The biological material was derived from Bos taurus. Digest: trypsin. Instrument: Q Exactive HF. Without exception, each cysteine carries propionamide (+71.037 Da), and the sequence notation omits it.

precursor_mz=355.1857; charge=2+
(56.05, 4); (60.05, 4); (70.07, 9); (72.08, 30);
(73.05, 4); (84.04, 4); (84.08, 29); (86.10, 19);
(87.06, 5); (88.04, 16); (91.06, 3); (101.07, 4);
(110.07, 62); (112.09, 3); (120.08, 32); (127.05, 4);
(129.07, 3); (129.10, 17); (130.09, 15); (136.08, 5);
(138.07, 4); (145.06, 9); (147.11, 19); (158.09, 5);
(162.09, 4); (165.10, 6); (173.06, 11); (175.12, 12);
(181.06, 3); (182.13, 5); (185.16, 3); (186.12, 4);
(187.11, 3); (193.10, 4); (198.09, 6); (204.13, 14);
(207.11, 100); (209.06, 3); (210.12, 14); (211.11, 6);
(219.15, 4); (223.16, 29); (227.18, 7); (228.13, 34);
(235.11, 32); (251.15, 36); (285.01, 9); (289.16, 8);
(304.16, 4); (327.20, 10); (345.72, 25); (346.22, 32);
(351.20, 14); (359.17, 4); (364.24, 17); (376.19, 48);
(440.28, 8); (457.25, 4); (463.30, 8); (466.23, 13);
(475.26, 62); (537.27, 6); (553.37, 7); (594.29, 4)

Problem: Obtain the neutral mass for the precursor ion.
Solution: Using (m/z − 1.00728) × 2, the mass is 708.357 Da.

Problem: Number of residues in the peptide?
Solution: It has 7 residues.

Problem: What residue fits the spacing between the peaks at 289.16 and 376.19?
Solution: Observed difference: 87.03. Matching residue: serine (S). Residue mass: 87.03.

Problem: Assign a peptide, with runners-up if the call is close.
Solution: SFVSGGR [0.99]

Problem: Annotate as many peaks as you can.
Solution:
175.12,y1
289.16,y3
376.19,y4
475.26,y5
235.11,b2
158.09,y1-NH3
359.17,y4-NH3
457.25,y5-H2O
60.05,a1
207.11,a2
72.08,immonium V
112.09,immonium R-NH3
120.08,immonium F
Further peaks fit a co-eluting peptide: DGADFGK, 2+, precursor 355.16. Ions: y1 147.11, b2 173.06, y2 204.13, y3 351.20, y4 466.23, y5 537.27, y6 594.29